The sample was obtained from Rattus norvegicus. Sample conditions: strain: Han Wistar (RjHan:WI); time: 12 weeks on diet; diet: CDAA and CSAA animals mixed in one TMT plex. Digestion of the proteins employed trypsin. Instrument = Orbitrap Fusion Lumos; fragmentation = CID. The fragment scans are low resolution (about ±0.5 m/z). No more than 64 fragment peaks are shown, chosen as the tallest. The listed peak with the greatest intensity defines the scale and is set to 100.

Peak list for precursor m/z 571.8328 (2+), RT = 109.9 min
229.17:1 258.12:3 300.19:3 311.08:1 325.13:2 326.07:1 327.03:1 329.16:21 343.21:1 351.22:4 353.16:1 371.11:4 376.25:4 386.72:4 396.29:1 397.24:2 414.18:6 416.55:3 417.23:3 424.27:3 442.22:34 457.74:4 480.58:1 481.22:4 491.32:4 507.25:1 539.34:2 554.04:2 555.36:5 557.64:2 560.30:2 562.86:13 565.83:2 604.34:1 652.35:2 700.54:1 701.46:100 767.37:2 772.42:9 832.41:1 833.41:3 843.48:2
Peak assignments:
m/z 376.25: y(1)
m/z 491.32: y(2)
m/z 604.34: y(3)
m/z 701.46: y(4)
m/z 351.22: y(4)^2
m/z 772.42: y(5)
m/z 386.72: y(5)^2
m/z 843.48: y(6)
m/z 457.74: y(7)^2
m/z 300.19: b(3)
m/z 371.11: b(4)
m/z 442.22: b(5)
m/z 652.35: b(7)
m/z 767.37: b(8)
m/z 424.27: b(5)-H2O
m/z 414.18: a(5)
m/z 562.86: precursor-H2O^2
Match: IDAAAPLDK[TMT6plex]
Estimated probability: 0.99
Monoisotopic mass: 1141.6546 Da; Matched intensity: 75%; Observed mass: 1141.651 Da